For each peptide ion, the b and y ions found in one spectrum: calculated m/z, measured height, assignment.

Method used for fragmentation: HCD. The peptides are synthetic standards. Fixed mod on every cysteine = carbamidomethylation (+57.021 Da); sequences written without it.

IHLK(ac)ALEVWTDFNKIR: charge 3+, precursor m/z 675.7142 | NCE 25
175.119;3 "y1"
251.150;31 "b2"
339.208;3 "y5^2"
364.234;9 "b3"
396.722;1 "y6^2"
416.298;1 "y3"
424.255;3 "b7^2"
447.246;8 "y7^2"
473.790;1 "b8^2"
530.341;3 "y4"
534.340;4 "b4"
540.285;14 "y8^2"
566.829;3 "b9^2"
589.819;8 "y9^2"
605.377;6 "b5"
617.353;1 "b10^2"
654.341;4 "y10^2"
677.409;6 "y5"
710.883;6 "y11^2"
718.461;4 "b6"
746.401;11 "y12^2"
792.436;13 "y6"
831.454;26 "y13^2"
847.504;17 "b7"
887.996;100 "y14^2"
893.484;25 "y7"
946.572;19 "b8"
956.526;3 "y15^2"
1079.563;14 "y8"
1132.651;2 "b9"
1178.632;4 "y9"
1307.674;1 "y10"
1348.726;1 "b11"
1491.795;1 "y12"

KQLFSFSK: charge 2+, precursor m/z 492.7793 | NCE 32
147.113;29 "y1"
234.145;44 "y2"
257.161;12 "b2"
370.245;8 "b3"
381.213;21 "y3"
419.727;11 "b7^2"
468.245;40 "y4"
517.313;5 "b4"
604.345;8 "b5"
615.314;47 "y5"
728.398;100 "y6"
751.414;9 "b6"
838.446;23 "b7"
856.456;67 "y7"

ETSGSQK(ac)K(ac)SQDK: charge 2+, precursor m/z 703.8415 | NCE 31
147.113;17 "y1"
231.098;9 "b2"
262.140;38 "y2"
390.198;16 "y3"
473.254;10 "y7^2"
477.230;100 "y4"
516.770;13 "y8^2"
545.280;8 "y9^2"
588.796;24 "y10^2"
639.320;6 "y11^2"
647.336;92 "y5"
760.347;3 "b7"
817.441;83 "y6"
930.453;2 "b8"
945.500;31 "y7"
1032.532;29 "y8"
1089.553;46 "y9"
1176.585;39 "y10"

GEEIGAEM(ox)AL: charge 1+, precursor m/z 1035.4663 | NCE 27
187.071;17 "b2"
203.139;16 "y2"
316.114;47 "b3"
350.174;78 "y3"
429.198;16 "b4"
479.217;72 "y4"
486.219;9 "b5"
550.254;30 "y5"
557.257;49 "b6"
607.276;100 "y6"
686.299;96 "b7"
720.360;86 "y7"
833.335;87 "b8"
849.402;27 "y8"
904.372;100 "b9"
978.445;1 "y9"

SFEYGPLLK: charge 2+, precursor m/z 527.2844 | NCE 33
147.113;16 "y1"
235.108;53 "b2"
260.197;18 "y2"
264.181;3 "y5^2"
364.150;13 "b3"
373.281;3 "y3"
470.334;24 "y4"
483.768;1 "y8^2"
527.355;91 "y5"
690.419;75 "y6"
819.461;100 "y7"
966.529;2 "y8"

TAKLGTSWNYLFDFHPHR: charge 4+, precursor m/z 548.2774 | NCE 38
173.092;5 "b2"
175.119;31 "y1"
205.119;1 "y3^2"
273.648;7 "y4^2"
301.187;2 "b3"
312.178;8 "y2"
347.183;9 "y5^2"
404.696;8 "y6^2"
409.231;100 "y3"
414.271;5 "b4"
471.293;2 "b5"
478.230;23 "y7^2"
480.251;2 "b9^2"
534.772;16 "y8^2"
546.290;18 "y4"
572.340;3 "b6"
616.304;6 "y9^2"
659.372;11 "b7"
693.358;30 "y5"
808.385;27 "y6"
845.452;3 "b8"
955.453;32 "y7"
959.495;3 "b9"
1068.537;9 "y8"
1122.558;1 "b10"

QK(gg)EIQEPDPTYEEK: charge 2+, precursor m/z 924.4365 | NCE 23
276.155;10 "y2"
371.204;11 "b2"
405.198;11 "y3"
500.246;10 "b3"
613.330;9 "b4"
741.389;12 "b5"
766.362;74 "y6"
860.407;14 "y13^2"
870.432;28 "b6"
978.441;100 "y8"
1082.511;24 "b8"
1107.484;45 "y9"
1235.543;34 "y10"
1348.627;22 "y11"
1477.669;19 "y12"

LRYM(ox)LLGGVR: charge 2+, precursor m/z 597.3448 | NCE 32
175.119;100 "y1"
270.192;27 "b2"
331.209;6 "y3"
347.191;5 "b5^2"
388.230;35 "y4"
433.256;4 "b3"
460.755;4 "b8^2"
462.752;3 "y8^2"
501.314;25 "y5"
540.803;9 "y9^2"
614.398;24 "y6"
693.375;7 "b5"
761.434;12 "y7"
806.459;11 "b6"
863.481;6 "b7"
920.502;19 "b8"
924.497;29 "y8"
1019.571;15 "b9"

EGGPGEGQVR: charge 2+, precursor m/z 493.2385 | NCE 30
175.119;14 "y1"
187.071;4 "b2"
244.093;3 "b3"
274.187;12 "y2"
341.146;11 "b4"
371.696;100 "y7^2"
398.167;3 "b5"
400.206;25 "y8^2"
402.246;7 "y3"
428.717;3 "y9^2"
459.267;89 "y4"
588.310;30 "y5"
645.331;48 "y6"
742.384;16 "y7"
799.406;8 "y8"
856.427;4 "y9"

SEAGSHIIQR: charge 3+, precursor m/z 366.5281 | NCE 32
175.119;41 "y1"
217.082;25 "b2"
303.178;22 "y2"
333.706;55 "y5^2"
377.222;12 "y6^2"
405.733;21 "y7^2"
416.262;95 "y3"
441.251;22 "y8^2"
529.346;100 "y4"
666.405;18 "y5"
753.437;6 "y6"
810.458;6 "y7"

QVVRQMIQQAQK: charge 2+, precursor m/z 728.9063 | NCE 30
147.113;48 "y1"
228.134;8 "b2"
275.171;45 "y2"
346.208;55 "y3"
428.247;5 "b7^2"
474.267;32 "y4"
492.276;27 "b8^2"
556.306;35 "b9^2"
591.824;25 "b10^2"
602.326;32 "y5"
611.362;8 "b5"
615.343;8 "y10^2"
715.410;15 "y6"
742.403;32 "b6"
855.487;98 "b7"
983.545;100 "b8"
1111.604;65 "b9"
1182.641;92 "b10"
1229.678;8 "y10"
1310.700;50 "b11"

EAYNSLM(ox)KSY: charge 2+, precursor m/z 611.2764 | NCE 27
182.081;100 "y1"
201.087;61 "b2"
269.113;60 "y2"
364.150;15 "b3"
372.683;3 "y6^2"
397.208;75 "y3"
429.705;10 "y7^2"
477.223;7 "b8^2"
478.193;8 "b4"
511.237;47 "y8^2"
520.740;19 "b9^2"
544.244;68 "y4"
546.755;6 "y9^2"
565.225;10 "b5"
657.328;53 "y5"
678.309;10 "b6"
744.360;88 "y6"
825.345;15 "b7"
858.403;94 "y7"
953.440;10 "b8"
1021.466;67 "y8"
1040.472;35 "b9"
1092.503;8 "y9"